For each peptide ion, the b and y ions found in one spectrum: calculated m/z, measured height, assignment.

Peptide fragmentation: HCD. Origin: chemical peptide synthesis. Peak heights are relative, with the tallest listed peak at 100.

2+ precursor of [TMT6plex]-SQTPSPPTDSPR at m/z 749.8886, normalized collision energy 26
359.204 Th, 100 (y3)
1140.573 Th, 75 (b9)
546.308 Th, 25 (b3)
953.469 Th, 25 (y9)

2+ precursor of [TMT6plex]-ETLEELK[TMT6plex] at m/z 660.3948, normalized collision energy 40
831.430 Th, 100 (b5)
359.213 Th, 95 (b1)
376.276 Th, 93 (y1)
702.387 Th, 86 (b4)
460.260 Th, 84 (b2)
489.360 Th, 65 (y2)
573.345 Th, 44 (b3)
618.402 Th, 43 (y3)
747.445 Th, 43 (y4)
961.577 Th, 43 (y6)
944.514 Th, 30 (b6)
860.529 Th, 23 (y5)

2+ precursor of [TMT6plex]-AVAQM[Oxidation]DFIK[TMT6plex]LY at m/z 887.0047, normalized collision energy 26
796.468 Th, 100 (b10++)
739.926 Th, 55 (b9++)
912.576 Th, 48 (y5)
861.434 Th, 31 (b6)
1373.734 Th, 28 (y9)
400.276 Th, 27 (b2)
652.423 Th, 24 (y3)
301.207 Th, 18 (b1)
471.313 Th, 15 (b3)
1121.586 Th, 15 (b8)
599.371 Th, 13 (b4)
1027.603 Th, 13 (y6)
1302.697 Th, 12 (y8)
1472.802 Th, 12 (y10)
1174.638 Th, 11 (y7)
765.507 Th, 9 (y4)
1008.502 Th, 7 (b7)
746.407 Th, 6 (b5)

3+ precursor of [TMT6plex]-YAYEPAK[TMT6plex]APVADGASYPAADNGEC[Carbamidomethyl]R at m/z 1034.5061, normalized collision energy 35
635.257 Th, 100 (y5)
867.977 Th, 91 (b12++)
641.366 Th, 84 (b7++)
676.884 Th, 78 (b8++)
1367.564 Th, 74 (y13)
989.411 Th, 70 (y9)
756.377 Th, 62 (b4)
1173.571 Th, 42 (y21++)
774.945 Th, 40 (b10++)
464.271 Th, 36 (b2)
393.234 Th, 35 (b1)
975.522 Th, 25 (b15++)
932.006 Th, 24 (b14++)
335.150 Th, 21 (y2)
1553.629 Th, 21 (y15)
1239.506 Th, 20 (y11)
1749.750 Th, 19 (y17)
1057.054 Th, 17 (b16++)
1152.474 Th, 17 (y10)
175.119 Th, 15 (y1)
896.488 Th, 15 (b13++)
1482.591 Th, 15 (y14)
810.464 Th, 13 (b11++)
924.466 Th, 13 (b6)
1319.624 Th, 13 (y23++)
1234.131 Th, 12 (b20++)
521.214 Th, 11 (y4)
1355.142 Th, 11 (y24++)
1281.724 Th, 10 (b7)
1352.761 Th, 10 (b8)

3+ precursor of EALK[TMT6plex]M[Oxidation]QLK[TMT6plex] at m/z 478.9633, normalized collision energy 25
376.276 Th, 100 (y1)
489.360 Th, 79 (y2)
561.359 Th, 44 (y5++)
617.418 Th, 40 (y3)
653.420 Th, 27 (y7++)
382.731 Th, 23 (y4++)
764.454 Th, 21 (y4)
671.429 Th, 17 (b4)
473.765 Th, 15 (b6++)
201.087 Th, 12 (b2)
409.736 Th, 12 (b5++)
617.901 Th, 12 (y6++)
336.218 Th, 6 (b4++)
530.307 Th, 6 (b7++)
309.213 Th, 4 (y3++)
314.171 Th, 4 (b3)
818.464 Th, 4 (b5)
245.184 Th, 2 (y2++)

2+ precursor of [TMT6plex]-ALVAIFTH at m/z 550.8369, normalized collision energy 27
156.077 Th, 100 (y1)
697.481 Th, 64 (b5)
945.597 Th, 60 (b7)
257.124 Th, 55 (y2)
844.549 Th, 51 (b6)
584.397 Th, 38 (b4)
404.193 Th, 21 (y3)
513.360 Th, 13 (b3)
414.291 Th, 5 (b2)
517.277 Th, 4 (y4)
301.207 Th, 3 (b1)
588.314 Th, 2 (y5)
687.382 Th, 1 (y6)

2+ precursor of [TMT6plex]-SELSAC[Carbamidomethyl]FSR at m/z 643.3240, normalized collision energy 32
877.429 Th, 100 (b6)
175.119 Th, 89 (y1)
717.398 Th, 72 (b5)
446.245 Th, 62 (b2)
840.403 Th, 57 (y7)
646.361 Th, 44 (b4)
1111.529 Th, 41 (b8)
559.329 Th, 37 (b3)
1024.497 Th, 36 (b7)
969.446 Th, 34 (y8)
317.202 Th, 33 (b1)
727.319 Th, 33 (y6)
640.287 Th, 13 (y5)
409.219 Th, 9 (y3)
569.250 Th, 9 (y4)
262.151 Th, 6 (y2)

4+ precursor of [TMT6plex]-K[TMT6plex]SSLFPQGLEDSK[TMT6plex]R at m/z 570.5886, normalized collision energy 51
381.250 Th, 100 (b3++)
175.119 Th, 58 (y1)
437.792 Th, 51 (b4++)
310.208 Th, 32 (y3++)
511.326 Th, 29 (b5++)
337.734 Th, 21 (b2++)
619.409 Th, 15 (y3)
761.492 Th, 12 (b3)
294.218 Th, 8 (b1++)
587.428 Th, 8 (b1)
674.460 Th, 7 (b2)
874.576 Th, 7 (b4)
629.851 Th, 5 (y9++)
1258.695 Th, 5 (y9)
1033.584 Th, 4 (y7)
863.478 Th, 3 (y5)
1021.645 Th, 3 (b5)
266.692 Th, 2 (y2++)
581.325 Th, 2 (y8++)
623.882 Th, 2 (b7++)
803.444 Th, 2 (y12++)
432.243 Th, 1 (y5++)
559.852 Th, 1 (b6++)